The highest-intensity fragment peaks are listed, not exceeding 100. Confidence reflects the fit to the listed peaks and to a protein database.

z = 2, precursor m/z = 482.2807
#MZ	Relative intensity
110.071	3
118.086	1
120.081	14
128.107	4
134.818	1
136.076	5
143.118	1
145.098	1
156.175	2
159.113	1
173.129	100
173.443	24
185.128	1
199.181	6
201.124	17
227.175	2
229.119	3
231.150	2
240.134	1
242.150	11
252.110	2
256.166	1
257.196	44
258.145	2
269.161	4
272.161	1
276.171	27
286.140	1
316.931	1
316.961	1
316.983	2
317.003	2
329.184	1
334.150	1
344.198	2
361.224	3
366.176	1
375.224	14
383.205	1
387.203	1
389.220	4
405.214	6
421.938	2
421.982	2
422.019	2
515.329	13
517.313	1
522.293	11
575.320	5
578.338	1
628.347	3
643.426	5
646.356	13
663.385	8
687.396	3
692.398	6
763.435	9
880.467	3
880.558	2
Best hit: SIAGIFKEV (99%)
Calculated monoisotopic mass: 962.5437 Da
Error: +3.3 ppm
Backbone bonds with an ion: 6 of 8
Species: Homo sapiens
Fragment matches:
| m/z | ion |
|---|---|
| 118.086 | y1 |
| 120.081 | immonium F |
| 173.129 | a2 |
| 185.128 | int. IA |
| 201.124 | b2 |
| 229.119 | y2-H2O |
| 240.134 | int. KE-H2O |
| 242.150 | int. IAG |
| 258.145 | int. KE |
| 272.161 | b3 |
| 276.171 | int. FK |
| 329.184 | b4 |
| 375.224 | y3 |
| 387.203 | int. FKE-H2O |
| 389.220 | int. AGIF |
| 405.214 | int. FKE |
| 522.293 | y4 |
| 692.398 | y6 |
| 763.435 | y7 |

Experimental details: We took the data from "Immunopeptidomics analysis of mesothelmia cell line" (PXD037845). Derived from Homo sapiens. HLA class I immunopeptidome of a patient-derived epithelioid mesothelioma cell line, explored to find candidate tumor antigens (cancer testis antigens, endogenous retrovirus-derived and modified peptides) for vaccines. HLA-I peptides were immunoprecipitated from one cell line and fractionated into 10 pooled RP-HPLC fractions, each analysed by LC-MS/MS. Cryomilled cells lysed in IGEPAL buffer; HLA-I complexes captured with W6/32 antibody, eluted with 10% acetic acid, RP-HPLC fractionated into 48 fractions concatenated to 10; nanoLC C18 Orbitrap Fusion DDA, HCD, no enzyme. Digestion: none; peptides measured without protease treatment. Acquisition instrument: Orbitrap Fusion.